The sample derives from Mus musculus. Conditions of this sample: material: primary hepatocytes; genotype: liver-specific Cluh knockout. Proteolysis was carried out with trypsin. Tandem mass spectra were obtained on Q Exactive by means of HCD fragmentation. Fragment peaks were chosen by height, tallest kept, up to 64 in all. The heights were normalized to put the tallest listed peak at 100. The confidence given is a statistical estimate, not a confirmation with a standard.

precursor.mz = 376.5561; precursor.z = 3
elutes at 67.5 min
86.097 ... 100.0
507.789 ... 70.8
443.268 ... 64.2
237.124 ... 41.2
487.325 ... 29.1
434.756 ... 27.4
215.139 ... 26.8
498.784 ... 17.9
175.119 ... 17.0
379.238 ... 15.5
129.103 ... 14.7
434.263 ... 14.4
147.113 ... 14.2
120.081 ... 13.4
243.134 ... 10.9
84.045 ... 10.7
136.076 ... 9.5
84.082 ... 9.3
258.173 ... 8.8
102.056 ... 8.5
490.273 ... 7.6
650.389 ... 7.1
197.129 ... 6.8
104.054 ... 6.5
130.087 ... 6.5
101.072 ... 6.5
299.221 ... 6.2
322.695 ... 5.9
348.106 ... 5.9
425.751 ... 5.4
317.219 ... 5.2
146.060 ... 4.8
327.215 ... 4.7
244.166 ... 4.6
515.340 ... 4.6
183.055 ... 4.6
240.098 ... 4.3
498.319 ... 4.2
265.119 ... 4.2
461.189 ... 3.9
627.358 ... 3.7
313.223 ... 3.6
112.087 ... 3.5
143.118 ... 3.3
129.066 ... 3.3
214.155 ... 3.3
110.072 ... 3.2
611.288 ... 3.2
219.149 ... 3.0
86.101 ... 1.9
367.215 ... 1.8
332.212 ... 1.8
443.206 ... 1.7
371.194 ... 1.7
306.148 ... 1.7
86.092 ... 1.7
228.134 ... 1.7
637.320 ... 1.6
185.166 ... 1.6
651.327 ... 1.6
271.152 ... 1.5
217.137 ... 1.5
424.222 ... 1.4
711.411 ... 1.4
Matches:
1. LQ[Deamidated]QLEALRR [0.99]
Modified residues: deamidation on Q2
Chemical formula: C48H86N16O15
Error: +0.5 ppm
Neutral mass: 1126.646 Da
Residues the ladder does not order: A6-R8
Fragment assignments:
86.097 ... 100.0 <Imm-L/I>
507.789 ... 70.8 <y8++>
443.268 ... 64.2 <y7++>
237.124 ... 41.2 <unassigned>
487.325 ... 29.1 <unassigned>
434.756 ... 27.4 <y7-NH3++>
215.139 ... 26.8 <a2>
498.784 ... 17.9 <y8-H2O++>
175.119 ... 17.0 <y1>
379.238 ... 15.5 <y6++>
129.103 ... 14.7 <unassigned>
434.263 ... 14.4 <y7-H2O++>
147.113 ... 14.2 <unassigned>
120.081 ... 13.4 <unassigned>
243.134 ... 10.9 <b2>
84.045 ... 10.7 <Imm-E-H2O>
136.076 ... 9.5 <unassigned>
84.082 ... 9.3 <unassigned>
258.173 ... 8.8 <y4++>
102.056 ... 8.5 <Imm-E>
490.273 ... 7.6 <unassigned>
650.389 ... 7.1 <unassigned>
197.129 ... 6.8 <unassigned>
104.054 ... 6.5 <unassigned>
130.087 ... 6.5 <unassigned>
101.072 ... 6.5 <Imm-Q>
299.221 ... 6.2 <unassigned>
322.695 ... 5.9 <y5++>
348.106 ... 5.9 <unassigned>
425.751 ... 5.4 <unassigned>
317.219 ... 5.2 <unassigned>
146.060 ... 4.8 <unassigned>
327.215 ... 4.7 <unassigned>
244.166 ... 4.6 <unassigned>
515.340 ... 4.6 <y4>
183.055 ... 4.6 <unassigned>
240.098 ... 4.3 <unassigned>
498.319 ... 4.2 <y4-NH3>
265.119 ... 4.2 <unassigned>
461.189 ... 3.9 <unassigned>
627.358 ... 3.7 <y5-NH3>
313.223 ... 3.6 <unassigned>
112.087 ... 3.5 <Imm-R-NH3>
143.118 ... 3.3 <unassigned>
129.066 ... 3.3 <unassigned>
214.155 ... 3.3 <unassigned>
110.072 ... 3.2 <unassigned>
611.288 ... 3.2 <unassigned>
219.149 ... 3.0 <unassigned>
86.101 ... 1.9 <unassigned>
367.215 ... 1.8 <unassigned>
332.212 ... 1.8 <unassigned>
443.206 ... 1.7 <unassigned>
371.194 ... 1.7 <b3>
306.148 ... 1.7 <unassigned>
86.092 ... 1.7 <unassigned>
228.134 ... 1.7 <unassigned>
637.320 ... 1.6 <unassigned>
185.166 ... 1.6 <unassigned>
651.327 ... 1.6 <unassigned>
271.152 ... 1.5 <unassigned>
217.137 ... 1.5 <unassigned>
424.222 ... 1.4 <unassigned>
711.411 ... 1.4 <unassigned>